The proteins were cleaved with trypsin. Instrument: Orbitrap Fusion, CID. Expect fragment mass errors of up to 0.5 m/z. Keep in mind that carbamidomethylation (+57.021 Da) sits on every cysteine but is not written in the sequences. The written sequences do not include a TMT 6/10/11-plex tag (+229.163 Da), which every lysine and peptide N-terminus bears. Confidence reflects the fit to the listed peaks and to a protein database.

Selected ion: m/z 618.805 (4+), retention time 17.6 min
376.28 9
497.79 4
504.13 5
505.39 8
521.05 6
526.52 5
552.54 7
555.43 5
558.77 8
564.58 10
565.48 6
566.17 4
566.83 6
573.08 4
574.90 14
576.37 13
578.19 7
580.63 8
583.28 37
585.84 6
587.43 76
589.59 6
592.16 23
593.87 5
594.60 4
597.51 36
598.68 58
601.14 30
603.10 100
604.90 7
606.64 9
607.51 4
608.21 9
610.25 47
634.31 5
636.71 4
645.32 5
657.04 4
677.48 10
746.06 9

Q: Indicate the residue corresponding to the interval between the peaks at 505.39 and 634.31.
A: A difference of 128.92 is observed; it matches glutamate (E), residue mass 129.04.

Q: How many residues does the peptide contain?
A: It contains 14 residues.

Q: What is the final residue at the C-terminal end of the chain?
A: K = lysine.

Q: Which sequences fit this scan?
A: KM(+15.99)EPYDDHSNM(+15.99)EEK [98%]

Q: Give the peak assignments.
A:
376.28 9 y1
497.79 4 ?
504.13 5 ?
505.39 8 y2
521.05 6 ?
526.52 5 ?
552.54 7 ?
555.43 5 ?
558.77 8 ?
564.58 10 ?
565.48 6 ?
566.17 4 ?
566.83 6 ?
573.08 4 ?
574.90 14 ?
576.37 13 ?
578.19 7 ?
580.63 8 y12+++
583.28 37 ?
585.84 6 ?
587.43 76 b1
589.59 6 ?
592.16 23 ?
593.87 5 ?
594.60 4 ?
597.51 36 ?
598.68 58 ?
601.14 30 ?
603.10 100 ?
604.90 7 ?
606.64 9 ?
607.51 4 ?
608.21 9 ?
610.25 47 ?
634.31 5 y3
636.71 4 ?
645.32 5 ?
657.04 4 ?
677.48 10 b7++
746.06 9 b8++

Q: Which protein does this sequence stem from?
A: HAUS augmin-like complex subunit 6 (HAUS6, Q7Z4H7), residues 217 to 230.

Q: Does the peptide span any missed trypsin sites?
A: 1 skipped, after K1.